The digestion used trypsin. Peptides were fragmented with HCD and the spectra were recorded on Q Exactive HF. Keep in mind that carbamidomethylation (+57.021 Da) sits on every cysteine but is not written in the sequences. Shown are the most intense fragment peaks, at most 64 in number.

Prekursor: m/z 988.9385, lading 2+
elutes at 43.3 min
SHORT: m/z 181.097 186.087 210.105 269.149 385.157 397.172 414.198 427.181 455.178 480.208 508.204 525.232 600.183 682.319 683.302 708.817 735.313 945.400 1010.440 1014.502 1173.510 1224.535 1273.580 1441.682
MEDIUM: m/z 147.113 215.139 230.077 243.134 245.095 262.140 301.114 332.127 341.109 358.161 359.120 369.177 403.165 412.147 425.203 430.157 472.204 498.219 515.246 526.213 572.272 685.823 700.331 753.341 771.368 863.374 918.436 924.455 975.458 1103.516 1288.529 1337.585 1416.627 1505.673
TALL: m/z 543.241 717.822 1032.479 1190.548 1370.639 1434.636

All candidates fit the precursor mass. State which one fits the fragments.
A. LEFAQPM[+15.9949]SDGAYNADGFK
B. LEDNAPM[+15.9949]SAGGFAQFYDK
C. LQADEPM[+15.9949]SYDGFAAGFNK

B, LEDNAPM[+15.9949]SAGGFAQFYDK. The b and y ion matches total 2 for A, 21 for B and 1 for C.

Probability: 0.99
What each peak is: y1 at 147.113; int NA at 186.087; a2 at 215.139; int DN at 230.077; b2 at 243.134; int PM[+15.9949] at 245.095; y2 at 262.140; int DNA at 301.114; int PM[+15.9949]S at 332.127; int EDN-H2O at 341.109; b3 at 358.161; int EDN at 359.120; int APM[+15.9949]S at 403.165; y3 at 425.203; int EDNA at 430.157; b4-NH3 at 455.178; b4 at 472.204; a5 at 515.246; b5-H2O at 525.232; b5-NH3 at 526.213; b5 at 543.241; y4 at 572.272; y5-H2O at 682.319; y5-NH3 at 683.302; y13-CH4SO^2 at 685.823; y5 at 700.331; y13-H2O^2 at 708.817; y13^2 at 717.822; y14^2 at 753.341; y6 at 771.368; y7 at 918.436; b9 at 945.400; y8 at 975.458; y9 at 1032.479; y10 at 1103.516; y11 at 1190.548; y12-CH4SO at 1273.580; y12 at 1337.585; y13-CH4SO at 1370.639; y13-H2O at 1416.627; y13 at 1434.636; y14-CH4SO at 1441.682; y14 at 1505.673